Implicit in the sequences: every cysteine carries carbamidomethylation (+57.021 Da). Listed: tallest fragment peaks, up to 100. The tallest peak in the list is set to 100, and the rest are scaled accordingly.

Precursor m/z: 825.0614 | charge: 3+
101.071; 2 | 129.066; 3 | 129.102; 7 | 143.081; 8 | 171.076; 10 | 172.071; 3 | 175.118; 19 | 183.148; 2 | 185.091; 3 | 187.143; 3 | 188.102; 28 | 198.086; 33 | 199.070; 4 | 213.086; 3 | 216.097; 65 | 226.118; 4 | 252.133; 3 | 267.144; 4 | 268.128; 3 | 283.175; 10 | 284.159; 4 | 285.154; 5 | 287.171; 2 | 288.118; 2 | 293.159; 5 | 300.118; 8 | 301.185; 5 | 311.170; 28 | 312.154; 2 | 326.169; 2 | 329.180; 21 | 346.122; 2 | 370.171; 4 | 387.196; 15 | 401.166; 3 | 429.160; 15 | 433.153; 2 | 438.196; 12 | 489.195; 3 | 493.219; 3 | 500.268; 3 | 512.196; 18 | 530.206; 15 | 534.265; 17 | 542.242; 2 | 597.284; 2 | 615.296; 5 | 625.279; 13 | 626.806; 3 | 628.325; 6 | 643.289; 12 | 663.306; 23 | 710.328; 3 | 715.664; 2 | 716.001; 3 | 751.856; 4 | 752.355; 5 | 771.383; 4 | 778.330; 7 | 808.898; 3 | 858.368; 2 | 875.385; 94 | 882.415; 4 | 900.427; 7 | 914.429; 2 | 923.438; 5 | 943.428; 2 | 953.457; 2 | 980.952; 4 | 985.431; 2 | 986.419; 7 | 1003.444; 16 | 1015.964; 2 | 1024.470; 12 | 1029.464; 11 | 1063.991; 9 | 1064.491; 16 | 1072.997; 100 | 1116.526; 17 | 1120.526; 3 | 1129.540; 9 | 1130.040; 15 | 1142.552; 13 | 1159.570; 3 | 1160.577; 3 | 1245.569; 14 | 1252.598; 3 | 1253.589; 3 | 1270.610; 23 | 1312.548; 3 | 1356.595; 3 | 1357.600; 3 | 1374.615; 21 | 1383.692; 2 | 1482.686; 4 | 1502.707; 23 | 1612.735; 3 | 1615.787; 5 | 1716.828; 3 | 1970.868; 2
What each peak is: 101.071: immonium Q | 175.118: y1 | 185.091: PS internal | 188.102: a2 | 198.086: b2-H2O | 199.070: b2-NH3 | 213.086: PD internal | 216.097: b2 | 226.118: QP internal | 300.118: PSD internal | 301.185: a3 | 311.170: b3-H2O | 312.154: b3-NH3 | 329.180: b3 | 346.122: DET internal | 370.171: y3-NH3 | 387.196: y3 | 429.160: PSDE internal | 433.153: SDET internal | 438.196: y7^2 | 489.195: PDEF internal | 493.219: y8-H2O^2 | 500.268: IKQ[+0.9840]E internal | 530.206: PSDET internal | 534.265: y4 | 643.289: PSDETI internal | 663.306: y5 | 715.664: y18^3 | 716.001: y18^3 M+1 | 751.856: y12^2 | 752.355: y12^2 M+1 | 778.330: y6 | 875.385: y7 | 914.429: y15-H2O^2 | 923.438: y15^2 | 953.457: b9-H2O | 980.952: y16^2 | 985.431: y8-H2O | 986.419: y8-NH3 | 1003.444: y8 | 1015.964: y17-NH3^2 | 1024.470: y17^2 | 1063.991: y18-H2O^2 | 1064.491: y18-NH3^2 | 1072.997: y18^2 | 1116.526: y9 | 1120.526: y19-H2O^2 | 1129.540: y19^2 | 1130.040: y19^2 M+1 | 1245.569: y10 | 1356.595: y11-H2O | 1357.600: y11-H2O M+1 | 1374.615: y11 | 1502.707: y12 | 1615.787: y13 | 1716.828: y14
Candidate: NTLPSDETIKQ[+0.9840]ELQPDEFPDR
Certainty: 0.99
Molecular formula: C106H165N27O41 | Intensity explained: 77% | Bonds covered: 18 of 20 | Residues the ladder does not order: N1-T2, P19-D20

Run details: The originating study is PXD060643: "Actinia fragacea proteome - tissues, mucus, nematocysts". The sample was obtained from Actinia fragacea. Recorded for this sample: extract: SDT buffer protein extract, trypsin digest. The peptides result from digestion with trypsin. The instrument in this experiment was Q Exactive HF.